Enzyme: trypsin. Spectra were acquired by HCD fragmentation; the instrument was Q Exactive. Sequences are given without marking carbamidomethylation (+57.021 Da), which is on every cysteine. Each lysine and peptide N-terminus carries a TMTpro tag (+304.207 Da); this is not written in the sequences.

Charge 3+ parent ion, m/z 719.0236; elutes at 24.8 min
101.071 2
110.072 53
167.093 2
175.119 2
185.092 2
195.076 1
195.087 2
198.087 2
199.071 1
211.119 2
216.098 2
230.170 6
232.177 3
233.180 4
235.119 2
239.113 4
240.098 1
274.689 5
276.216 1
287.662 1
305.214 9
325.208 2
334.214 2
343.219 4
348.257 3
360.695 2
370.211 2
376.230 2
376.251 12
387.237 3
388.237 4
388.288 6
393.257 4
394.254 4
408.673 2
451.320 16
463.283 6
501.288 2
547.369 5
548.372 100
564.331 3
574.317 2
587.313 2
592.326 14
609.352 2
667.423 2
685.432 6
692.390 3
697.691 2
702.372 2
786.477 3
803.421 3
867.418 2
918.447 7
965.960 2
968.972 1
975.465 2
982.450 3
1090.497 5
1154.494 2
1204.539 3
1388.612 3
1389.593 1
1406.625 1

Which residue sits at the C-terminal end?
The residue is lysine (K).

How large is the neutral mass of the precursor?
It is 2154.049 Da, since (m/z − 1.00728) × 3 gives that value.

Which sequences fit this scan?
ASEQM(+15.99)DGDNTTHPK [confident]

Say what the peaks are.
451.320 y1, 548.372 y2, 274.689 y2(2+), 685.432 y3, 343.219 y3(2+), 786.477 y4, 501.288 y6(2+), 587.313 y8(2+), 376.251 b1, 463.283 b2, 592.326 b3, 867.418 b5, 982.450 b6, 1154.494 b8, 667.423 y3-H2O, 574.317 b3-H2O, 702.372 b4-H2O, 803.421 b5-CH4SO, 918.447 b6-CH4SO, 975.465 b7-CH4SO, 1090.497 b8-CH4SO, 1204.539 b9-CH4SO, 348.257 a1, 564.331 a3, 697.691 parent-CH4SO(3+), 198.087 internal-NT-H2O, 211.119 internal-TH-CO, 216.098 internal-NT, 235.119 internal-HP, 239.113 internal-TH, 101.071 Q immonium, 110.072 H immonium, 305.214 whole tag

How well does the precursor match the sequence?
With a calculated m/z of 719.0242, the error comes to -0.9 ppm.

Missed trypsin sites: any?
Zero missed sites.